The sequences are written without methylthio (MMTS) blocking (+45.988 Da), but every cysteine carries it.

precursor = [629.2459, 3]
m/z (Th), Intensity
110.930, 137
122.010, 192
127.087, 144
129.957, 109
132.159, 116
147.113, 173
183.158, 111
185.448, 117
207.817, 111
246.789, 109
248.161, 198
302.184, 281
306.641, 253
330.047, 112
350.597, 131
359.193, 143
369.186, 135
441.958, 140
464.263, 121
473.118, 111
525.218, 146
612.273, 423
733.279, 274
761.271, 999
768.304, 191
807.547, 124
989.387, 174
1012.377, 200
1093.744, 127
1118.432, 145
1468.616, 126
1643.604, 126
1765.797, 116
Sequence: RPDGEGCIDENECQTK
Conf.: 0.99
Elemental formula: C71H116N22O30S4; Calculated monoisotopic mass: 1884.7111 Da; Share of listed intensity explained: 57%; Protein's organism: Mus musculus; Residues the ladder does not order: R1-D3, G4-G6, N11-E12, C13-Q14
Assigned peaks: y1 (147.113), y2 (248.161), y4 (525.218), y6 (768.304), y8 (1012.377), b3 (369.186), b6 (612.273), b6 2+ (306.641), b7 (761.271), b9 (989.387), b10 (1118.432), y3-NH3 (359.193), a7 (733.279)

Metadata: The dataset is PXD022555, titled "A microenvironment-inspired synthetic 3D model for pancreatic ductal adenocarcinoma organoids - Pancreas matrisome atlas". The biological source of the sample is Mus musculus. ECM proteins solubilised in urea/SDS, reduced (TCEP), alkylated (MMTS), deglycosylated (PNGaseF), S-Trap trypsin digestion, C18 desalting; nano-LC C18 70 min gradient, Q Exactive HF-X data-dependent MS2, label-free quantification, repeated injections. Experimental condition: strain: C57BL/6; material: pancreas; health: normal; extract: extracellular matrix proteins. Proteolysis: trypsin. The experiment used Q Exactive HF-X as its mass spectrometer.